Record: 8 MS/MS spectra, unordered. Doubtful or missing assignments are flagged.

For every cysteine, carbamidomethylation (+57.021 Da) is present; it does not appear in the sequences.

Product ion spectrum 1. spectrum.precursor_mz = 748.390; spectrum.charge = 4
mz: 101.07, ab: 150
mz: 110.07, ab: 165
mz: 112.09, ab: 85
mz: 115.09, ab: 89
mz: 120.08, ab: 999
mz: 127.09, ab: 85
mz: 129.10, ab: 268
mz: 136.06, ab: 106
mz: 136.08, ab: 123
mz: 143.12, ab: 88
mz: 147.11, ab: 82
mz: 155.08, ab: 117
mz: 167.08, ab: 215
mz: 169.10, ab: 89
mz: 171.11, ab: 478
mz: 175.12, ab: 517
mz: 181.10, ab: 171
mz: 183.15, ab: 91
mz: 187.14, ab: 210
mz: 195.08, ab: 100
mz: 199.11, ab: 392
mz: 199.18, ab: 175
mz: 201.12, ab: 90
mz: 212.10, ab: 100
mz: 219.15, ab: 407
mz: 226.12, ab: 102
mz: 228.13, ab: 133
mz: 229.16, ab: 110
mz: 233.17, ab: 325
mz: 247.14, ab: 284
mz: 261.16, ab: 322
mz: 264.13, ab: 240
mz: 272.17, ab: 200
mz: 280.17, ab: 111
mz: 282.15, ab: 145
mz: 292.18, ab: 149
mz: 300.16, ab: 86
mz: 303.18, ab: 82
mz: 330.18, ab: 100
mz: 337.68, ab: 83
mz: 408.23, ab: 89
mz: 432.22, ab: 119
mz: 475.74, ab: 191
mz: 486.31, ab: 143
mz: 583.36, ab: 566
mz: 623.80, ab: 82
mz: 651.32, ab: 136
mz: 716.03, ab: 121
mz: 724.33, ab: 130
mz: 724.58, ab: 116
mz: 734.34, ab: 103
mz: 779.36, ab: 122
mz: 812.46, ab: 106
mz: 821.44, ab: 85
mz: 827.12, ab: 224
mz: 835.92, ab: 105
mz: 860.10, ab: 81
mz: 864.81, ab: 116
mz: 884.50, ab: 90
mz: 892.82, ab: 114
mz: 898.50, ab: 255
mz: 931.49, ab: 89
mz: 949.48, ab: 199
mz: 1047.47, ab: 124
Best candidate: no reliable match

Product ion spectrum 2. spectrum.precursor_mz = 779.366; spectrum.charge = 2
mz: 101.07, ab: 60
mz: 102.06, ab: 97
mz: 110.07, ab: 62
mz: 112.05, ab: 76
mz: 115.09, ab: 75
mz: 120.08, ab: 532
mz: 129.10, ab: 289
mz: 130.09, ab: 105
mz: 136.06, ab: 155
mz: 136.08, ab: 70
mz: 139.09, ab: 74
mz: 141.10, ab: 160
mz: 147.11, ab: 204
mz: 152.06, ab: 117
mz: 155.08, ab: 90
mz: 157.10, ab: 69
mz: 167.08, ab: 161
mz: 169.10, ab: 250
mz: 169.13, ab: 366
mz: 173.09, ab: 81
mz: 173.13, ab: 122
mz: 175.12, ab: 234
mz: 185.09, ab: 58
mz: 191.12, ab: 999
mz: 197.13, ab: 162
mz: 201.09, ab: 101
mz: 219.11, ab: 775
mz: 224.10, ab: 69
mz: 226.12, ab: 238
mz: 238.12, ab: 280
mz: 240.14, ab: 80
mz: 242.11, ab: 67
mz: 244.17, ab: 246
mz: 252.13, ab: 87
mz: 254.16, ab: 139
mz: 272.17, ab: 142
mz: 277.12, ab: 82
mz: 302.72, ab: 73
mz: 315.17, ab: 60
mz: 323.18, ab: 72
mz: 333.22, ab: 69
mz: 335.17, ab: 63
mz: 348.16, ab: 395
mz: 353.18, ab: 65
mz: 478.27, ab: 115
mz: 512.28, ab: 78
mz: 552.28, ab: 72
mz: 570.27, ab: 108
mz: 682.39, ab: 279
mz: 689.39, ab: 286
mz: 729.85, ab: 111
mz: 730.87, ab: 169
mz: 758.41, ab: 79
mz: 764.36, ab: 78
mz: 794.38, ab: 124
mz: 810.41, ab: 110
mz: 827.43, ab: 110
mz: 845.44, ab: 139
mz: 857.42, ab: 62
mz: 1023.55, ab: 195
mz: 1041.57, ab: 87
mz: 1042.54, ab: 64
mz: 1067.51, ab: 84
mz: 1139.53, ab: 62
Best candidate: AFEAPVSS(ph)PSTASVK [0.90]; alternatively AFEAPVS(ph)SPSTASVK [0.10]
The site of the modification is ambiguous.
Chemical formula: C65H105N16O26P; Monoisotopic mass: 1556.7124 Da; Order not fixed by the main ion series: A1-F2, P5-S8, P9-A12, S13-V14
Assignments under the best match:
102.06 imm. E
120.08 imm. F
129.10 y(1)-H2O
130.09 y(1)-NH3
147.11 y(1)
191.12 a(2)
219.11 b(2)
333.22 y(3)
348.16 b(3)
570.27 y(11) 2+
689.39 y(7)
758.41 y(8)-H3PO4
845.44 y(9)-H3PO4
1041.57 y(11)-H3PO4
1139.53 y(11)

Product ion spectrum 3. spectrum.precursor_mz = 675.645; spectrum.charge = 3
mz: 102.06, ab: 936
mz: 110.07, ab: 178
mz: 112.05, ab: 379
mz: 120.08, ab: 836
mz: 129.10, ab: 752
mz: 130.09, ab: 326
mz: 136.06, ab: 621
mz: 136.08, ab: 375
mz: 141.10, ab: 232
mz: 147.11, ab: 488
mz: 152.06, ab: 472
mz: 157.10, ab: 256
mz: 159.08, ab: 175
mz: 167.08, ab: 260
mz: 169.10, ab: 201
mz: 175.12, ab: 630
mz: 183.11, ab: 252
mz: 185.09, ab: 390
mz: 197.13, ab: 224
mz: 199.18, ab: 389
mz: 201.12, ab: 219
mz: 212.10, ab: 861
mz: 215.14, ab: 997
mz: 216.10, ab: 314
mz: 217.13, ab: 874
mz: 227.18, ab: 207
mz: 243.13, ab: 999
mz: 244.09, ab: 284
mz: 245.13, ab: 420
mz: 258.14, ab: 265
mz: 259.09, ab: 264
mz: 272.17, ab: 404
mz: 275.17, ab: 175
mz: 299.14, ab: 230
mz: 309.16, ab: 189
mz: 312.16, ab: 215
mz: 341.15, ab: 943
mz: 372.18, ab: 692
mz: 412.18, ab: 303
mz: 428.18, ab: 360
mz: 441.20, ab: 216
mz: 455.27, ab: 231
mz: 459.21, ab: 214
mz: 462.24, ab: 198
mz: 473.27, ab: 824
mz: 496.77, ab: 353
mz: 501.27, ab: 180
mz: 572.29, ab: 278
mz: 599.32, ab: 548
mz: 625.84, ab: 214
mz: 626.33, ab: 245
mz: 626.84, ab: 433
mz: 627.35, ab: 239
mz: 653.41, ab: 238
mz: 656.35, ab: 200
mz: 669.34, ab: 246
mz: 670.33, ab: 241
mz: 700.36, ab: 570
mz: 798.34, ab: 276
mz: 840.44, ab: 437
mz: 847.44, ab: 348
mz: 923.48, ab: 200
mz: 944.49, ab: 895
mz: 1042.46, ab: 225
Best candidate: LEEISPNEAPFTGS(ph)PTQK [0.98]
Chemical formula: C85H134N21O34P; Monoisotopic mass: 2023.9140 Da; Order not fixed by the main ion series: L1-E2, I4-S5, N7-A9, P10-F11, T12-S14, P15-T16
Assignments:
102.06 imm. E
120.08 imm. F
129.10 y(1)-H2O
130.09 y(1)-NH3
147.11 y(1)
215.14 a(2)
243.13 b(2)
258.14 y(2)-NH3
275.17 y(2)
299.14 int(SPN)
341.15 int(PNE)
372.18 b(3)
412.18 int(PNEA)
428.18 int(SPNE)
455.27 y(4)-H2O
459.21 int(EEIS)
473.27 y(4)
572.29 b(5)
599.32 y(6)-H3PO4
669.34 b(6)
700.36 y(7)-H3PO4
798.34 y(7)
847.44 y(8)-H3PO4
944.49 y(9)-H3PO4
1042.46 y(9)

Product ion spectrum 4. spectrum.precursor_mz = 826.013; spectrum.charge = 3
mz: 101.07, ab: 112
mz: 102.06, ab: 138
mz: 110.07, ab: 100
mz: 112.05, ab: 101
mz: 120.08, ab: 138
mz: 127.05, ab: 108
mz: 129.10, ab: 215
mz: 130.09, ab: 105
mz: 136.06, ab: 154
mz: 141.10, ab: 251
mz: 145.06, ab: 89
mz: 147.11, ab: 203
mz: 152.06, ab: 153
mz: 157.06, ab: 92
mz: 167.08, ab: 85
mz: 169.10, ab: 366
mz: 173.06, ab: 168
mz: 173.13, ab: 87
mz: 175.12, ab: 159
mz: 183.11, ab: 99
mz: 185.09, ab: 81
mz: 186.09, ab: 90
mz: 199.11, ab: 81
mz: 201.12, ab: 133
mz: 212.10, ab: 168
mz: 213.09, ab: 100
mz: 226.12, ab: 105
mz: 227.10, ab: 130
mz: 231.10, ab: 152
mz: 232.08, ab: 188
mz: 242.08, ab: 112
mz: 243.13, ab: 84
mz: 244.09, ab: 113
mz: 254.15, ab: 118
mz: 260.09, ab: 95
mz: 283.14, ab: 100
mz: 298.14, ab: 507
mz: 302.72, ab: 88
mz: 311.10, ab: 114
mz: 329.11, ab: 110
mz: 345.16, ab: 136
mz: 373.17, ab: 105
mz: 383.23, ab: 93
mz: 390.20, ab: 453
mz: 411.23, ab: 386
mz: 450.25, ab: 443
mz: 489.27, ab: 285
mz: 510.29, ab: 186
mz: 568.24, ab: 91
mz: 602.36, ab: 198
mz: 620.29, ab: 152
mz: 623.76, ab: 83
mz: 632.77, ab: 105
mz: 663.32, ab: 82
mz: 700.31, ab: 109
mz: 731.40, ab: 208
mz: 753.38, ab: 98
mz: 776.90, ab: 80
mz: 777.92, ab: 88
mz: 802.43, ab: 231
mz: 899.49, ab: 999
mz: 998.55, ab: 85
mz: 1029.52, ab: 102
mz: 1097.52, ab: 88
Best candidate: GDSSAGS(ph)RPDS(ph)ATEVPAELVNEK [0.30]; alternatively GDSS(ph)AGSRPDS(ph)ATEVPAELVNEK [0.25]; alternatively GDSSAGS(ph)RPDSAT(ph)EVPAELVNEK [0.15]; alternatively GDSS(ph)AGSRPDSAT(ph)EVPAELVNEK [0.10]
The site of the modification is ambiguous.
Assignments under the best match:
102.06 imm. E
129.10 y(1)-H2O
130.09 y(1)-NH3
145.06 a(2)
147.11 y(1)
173.06 b(2)
242.08 b(3)-H2O
260.09 b(3)
298.14 int(PAE)
329.11 b(4)-H2O
373.17 y(3)-NH3
390.20 y(3)
411.23 int(PAEL)
450.25 y(8) 2+
489.27 y(4)
510.29 int(PAELV)
602.36 y(5)
700.31 b(8)-H3PO4
731.40 y(6)
802.43 y(7)
899.49 y(8)
998.55 y(9)

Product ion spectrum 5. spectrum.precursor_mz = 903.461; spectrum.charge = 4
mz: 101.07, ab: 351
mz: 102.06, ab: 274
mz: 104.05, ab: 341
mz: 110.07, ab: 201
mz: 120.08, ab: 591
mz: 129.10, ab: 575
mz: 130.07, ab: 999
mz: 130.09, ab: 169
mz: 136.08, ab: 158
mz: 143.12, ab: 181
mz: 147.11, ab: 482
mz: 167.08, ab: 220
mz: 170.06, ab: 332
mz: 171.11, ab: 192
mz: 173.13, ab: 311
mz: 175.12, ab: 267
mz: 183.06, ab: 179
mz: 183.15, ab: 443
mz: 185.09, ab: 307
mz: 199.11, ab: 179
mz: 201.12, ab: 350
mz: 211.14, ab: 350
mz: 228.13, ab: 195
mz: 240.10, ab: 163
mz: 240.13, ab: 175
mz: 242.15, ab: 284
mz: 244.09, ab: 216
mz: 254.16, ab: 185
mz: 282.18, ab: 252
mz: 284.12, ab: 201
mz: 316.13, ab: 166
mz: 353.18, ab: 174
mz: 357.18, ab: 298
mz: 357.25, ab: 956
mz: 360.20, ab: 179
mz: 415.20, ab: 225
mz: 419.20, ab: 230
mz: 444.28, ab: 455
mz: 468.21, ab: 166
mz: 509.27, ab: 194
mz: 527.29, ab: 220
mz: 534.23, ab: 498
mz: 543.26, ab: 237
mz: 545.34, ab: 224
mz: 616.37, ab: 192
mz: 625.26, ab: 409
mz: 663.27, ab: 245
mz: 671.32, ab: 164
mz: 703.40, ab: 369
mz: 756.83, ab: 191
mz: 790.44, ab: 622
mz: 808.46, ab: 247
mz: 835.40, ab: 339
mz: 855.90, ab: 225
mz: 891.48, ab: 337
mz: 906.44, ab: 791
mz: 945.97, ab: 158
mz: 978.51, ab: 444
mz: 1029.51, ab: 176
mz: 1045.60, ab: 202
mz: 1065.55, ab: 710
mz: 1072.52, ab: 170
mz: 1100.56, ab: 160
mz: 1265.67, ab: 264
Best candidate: none found

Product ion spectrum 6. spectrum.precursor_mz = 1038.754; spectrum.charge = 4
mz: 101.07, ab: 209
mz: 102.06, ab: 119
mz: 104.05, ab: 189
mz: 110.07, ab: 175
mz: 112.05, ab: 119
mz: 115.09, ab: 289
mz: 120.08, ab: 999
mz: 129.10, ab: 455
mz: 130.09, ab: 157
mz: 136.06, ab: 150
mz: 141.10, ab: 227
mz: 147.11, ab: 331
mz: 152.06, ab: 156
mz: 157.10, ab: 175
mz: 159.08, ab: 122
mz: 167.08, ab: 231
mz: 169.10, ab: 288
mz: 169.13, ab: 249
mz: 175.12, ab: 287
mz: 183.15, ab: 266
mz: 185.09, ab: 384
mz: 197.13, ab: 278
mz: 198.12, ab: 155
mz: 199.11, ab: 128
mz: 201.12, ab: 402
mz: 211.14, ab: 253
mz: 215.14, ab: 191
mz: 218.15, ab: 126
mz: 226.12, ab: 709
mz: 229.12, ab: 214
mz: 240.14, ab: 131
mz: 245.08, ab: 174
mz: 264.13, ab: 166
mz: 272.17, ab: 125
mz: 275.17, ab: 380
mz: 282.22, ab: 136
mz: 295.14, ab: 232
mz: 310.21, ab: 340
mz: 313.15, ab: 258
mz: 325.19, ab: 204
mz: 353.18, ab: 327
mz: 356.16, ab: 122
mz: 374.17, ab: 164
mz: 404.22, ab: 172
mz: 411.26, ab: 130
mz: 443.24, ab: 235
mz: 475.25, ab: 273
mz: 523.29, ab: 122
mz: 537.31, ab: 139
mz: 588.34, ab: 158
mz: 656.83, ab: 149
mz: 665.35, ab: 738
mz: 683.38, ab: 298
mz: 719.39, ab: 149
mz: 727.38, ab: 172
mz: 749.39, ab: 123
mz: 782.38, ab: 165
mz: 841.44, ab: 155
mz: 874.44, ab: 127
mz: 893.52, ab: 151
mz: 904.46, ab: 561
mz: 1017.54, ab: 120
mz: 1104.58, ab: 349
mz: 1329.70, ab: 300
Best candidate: no confident match

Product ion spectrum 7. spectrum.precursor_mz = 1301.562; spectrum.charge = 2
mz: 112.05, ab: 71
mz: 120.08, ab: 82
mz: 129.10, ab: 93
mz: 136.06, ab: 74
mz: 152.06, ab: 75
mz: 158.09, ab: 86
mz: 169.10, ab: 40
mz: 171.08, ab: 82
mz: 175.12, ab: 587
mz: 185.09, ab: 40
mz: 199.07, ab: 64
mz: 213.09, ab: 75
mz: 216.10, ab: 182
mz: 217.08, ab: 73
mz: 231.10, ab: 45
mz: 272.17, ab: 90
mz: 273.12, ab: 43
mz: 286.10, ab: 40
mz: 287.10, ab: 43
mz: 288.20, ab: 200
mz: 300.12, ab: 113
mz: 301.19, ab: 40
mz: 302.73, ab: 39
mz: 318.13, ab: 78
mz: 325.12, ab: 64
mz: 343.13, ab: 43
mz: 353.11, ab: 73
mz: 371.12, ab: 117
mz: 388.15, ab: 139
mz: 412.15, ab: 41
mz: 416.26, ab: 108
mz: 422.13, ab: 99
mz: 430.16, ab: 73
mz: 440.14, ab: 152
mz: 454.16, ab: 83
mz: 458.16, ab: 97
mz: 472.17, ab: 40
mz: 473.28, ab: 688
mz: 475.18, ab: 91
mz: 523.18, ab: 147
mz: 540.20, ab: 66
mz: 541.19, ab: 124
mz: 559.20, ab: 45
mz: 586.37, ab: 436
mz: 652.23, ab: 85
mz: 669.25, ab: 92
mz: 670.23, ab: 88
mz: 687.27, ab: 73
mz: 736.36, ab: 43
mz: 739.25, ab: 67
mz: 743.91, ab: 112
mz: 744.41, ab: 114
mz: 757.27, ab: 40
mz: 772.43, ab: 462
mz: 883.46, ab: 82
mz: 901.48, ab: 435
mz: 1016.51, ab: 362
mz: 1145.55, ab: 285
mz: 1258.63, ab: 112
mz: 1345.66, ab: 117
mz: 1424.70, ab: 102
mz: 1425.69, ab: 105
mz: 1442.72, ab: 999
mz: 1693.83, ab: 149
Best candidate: unassigned

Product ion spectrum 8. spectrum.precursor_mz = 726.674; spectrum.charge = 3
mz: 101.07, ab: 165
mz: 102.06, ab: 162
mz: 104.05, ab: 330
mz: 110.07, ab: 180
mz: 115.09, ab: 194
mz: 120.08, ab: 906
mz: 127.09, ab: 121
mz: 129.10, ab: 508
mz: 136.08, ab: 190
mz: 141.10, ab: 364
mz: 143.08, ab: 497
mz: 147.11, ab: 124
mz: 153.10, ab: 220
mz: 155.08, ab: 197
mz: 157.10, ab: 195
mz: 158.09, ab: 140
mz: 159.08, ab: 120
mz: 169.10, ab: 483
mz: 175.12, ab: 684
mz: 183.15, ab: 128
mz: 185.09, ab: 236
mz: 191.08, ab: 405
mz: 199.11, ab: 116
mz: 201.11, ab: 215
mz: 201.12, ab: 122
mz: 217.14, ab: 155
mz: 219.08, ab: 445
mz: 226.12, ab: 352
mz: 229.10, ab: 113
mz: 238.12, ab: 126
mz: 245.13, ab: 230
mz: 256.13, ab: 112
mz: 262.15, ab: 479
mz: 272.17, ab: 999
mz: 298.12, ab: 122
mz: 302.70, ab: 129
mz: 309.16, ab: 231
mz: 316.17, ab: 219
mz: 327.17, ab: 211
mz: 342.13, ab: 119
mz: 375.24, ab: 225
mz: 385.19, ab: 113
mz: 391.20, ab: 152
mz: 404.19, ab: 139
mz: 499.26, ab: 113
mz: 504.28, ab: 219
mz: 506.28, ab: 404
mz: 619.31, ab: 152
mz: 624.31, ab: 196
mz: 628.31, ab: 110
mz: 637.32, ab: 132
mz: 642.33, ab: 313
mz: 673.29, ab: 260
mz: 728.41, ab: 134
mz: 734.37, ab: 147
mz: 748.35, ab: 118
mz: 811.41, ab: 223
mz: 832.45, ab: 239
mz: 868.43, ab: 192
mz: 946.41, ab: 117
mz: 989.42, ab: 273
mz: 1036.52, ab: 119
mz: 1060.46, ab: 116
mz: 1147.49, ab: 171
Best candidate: unassigned

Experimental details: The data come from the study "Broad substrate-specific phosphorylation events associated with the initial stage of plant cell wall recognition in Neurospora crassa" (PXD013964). The sample was obtained from Neurospora crassa. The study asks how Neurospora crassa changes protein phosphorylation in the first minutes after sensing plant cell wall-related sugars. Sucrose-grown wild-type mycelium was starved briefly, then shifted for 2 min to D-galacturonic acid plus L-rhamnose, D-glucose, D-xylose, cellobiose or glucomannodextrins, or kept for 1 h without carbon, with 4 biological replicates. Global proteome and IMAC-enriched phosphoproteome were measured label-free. The mass spectrometer was Q Exactive.